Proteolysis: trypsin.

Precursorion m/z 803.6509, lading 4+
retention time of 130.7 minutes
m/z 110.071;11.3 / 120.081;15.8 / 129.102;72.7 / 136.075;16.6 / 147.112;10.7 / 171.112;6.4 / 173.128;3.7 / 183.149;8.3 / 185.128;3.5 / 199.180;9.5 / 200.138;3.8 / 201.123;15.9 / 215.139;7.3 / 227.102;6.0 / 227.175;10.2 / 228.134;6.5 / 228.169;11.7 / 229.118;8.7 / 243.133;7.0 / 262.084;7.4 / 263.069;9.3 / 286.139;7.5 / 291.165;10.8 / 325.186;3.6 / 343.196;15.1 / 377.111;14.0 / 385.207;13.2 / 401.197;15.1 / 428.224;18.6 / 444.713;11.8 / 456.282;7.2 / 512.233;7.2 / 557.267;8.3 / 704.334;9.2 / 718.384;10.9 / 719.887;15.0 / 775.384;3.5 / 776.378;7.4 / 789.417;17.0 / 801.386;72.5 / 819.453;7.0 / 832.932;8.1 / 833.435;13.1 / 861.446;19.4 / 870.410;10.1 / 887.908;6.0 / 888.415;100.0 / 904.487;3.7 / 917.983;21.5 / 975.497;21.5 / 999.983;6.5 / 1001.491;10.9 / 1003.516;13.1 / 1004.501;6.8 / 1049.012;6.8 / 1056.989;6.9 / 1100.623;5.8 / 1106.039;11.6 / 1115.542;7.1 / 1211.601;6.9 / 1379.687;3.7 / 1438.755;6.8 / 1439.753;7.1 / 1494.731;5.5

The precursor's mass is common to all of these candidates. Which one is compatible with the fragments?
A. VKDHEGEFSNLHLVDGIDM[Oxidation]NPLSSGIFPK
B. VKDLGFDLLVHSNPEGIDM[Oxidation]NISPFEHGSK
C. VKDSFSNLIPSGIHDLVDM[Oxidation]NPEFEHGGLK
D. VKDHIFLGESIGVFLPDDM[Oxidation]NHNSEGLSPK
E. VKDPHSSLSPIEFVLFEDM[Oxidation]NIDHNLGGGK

Choice B, VKDLGFDLLVHSNPEGIDM[Oxidation]NISPFEHGSK. Matched fragment ions of the b and y series: 3 for A, 23 for B, 5 for C, 3 for D and 4 for E.

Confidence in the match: 99%
Matched peaks: {"imm H": 110.071, "imm F": 120.081, "y1-H2O": 129.102, "y1": 147.112, "int. LG": 171.112, "int. IS-CO": 173.128, "int. LL-CO": 199.180, "int. NI-CO": 200.138, "int. IS": 201.123, "int. PE": 227.102, "int. LL": 227.175, "int. NI": 228.134, "b2": 228.169, "int. DL": 229.118, "int. M[Oxidation]N": 262.084, "int. DM[Oxidation]": 263.069, "int. DLG": 286.139, "y3": 291.165, "b3-H2O": 325.186, "b3": 343.196, "int. DM[Oxidation]N": 377.111, "y7(2+)": 401.197, "y4": 428.224, "y8(2+)": 444.713, "b4": 456.282, "int. PEGID": 512.233, "y5": 557.267, "y6": 704.334, "b13(2+)": 719.887, "y7": 801.386, "b15(2+)": 832.932, "b15(2+) isotope": 833.435, "b16(2+)": 861.446, "y8-H2O": 870.410, "y8": 888.415, "b17(2+)": 917.983, "b18(2+)": 975.497, "y9": 1001.491, "b19(2+)": 1049.012, "b10": 1100.623, "b20(2+)": 1106.039, "y10": 1115.542, "b13": 1438.755, "b13 isotope": 1439.753}